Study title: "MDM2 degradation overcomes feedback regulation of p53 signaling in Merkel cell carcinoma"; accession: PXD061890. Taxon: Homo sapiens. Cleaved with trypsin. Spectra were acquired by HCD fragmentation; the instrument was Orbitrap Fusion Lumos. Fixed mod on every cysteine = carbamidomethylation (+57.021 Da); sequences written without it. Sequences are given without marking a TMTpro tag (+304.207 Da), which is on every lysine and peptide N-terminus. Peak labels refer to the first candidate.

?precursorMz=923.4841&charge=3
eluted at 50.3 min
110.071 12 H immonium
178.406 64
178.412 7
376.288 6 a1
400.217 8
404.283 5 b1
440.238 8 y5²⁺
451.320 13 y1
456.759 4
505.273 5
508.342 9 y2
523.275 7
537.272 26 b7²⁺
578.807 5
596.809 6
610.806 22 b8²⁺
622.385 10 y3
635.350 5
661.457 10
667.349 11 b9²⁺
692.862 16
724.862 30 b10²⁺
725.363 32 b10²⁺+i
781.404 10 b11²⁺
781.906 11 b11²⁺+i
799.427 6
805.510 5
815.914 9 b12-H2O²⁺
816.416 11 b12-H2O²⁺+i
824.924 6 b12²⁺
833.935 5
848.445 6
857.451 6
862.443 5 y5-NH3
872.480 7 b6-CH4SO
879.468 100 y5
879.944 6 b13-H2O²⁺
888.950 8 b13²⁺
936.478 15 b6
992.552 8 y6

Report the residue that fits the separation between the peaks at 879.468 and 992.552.
The spacing comes out at 113.084. That corresponds to leucine or isoleucine (L/I), residue mass 113.084.

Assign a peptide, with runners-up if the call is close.
VM[+15.9949]AEANHFIDLSQIPCNGK (99%)

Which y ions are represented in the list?
y1, y2, y3, y5 and y6.

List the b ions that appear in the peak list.
b1, b6, b7, b8, b9, b10, b11, b12 and b13.

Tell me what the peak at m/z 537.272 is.
The identity of the m/z 537.272 peak is b7²⁺: the first 7 residues (VMAEANH), charge 2+.

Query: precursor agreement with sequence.
Error in ppm: +0.8 (calculated m/z 923.4834).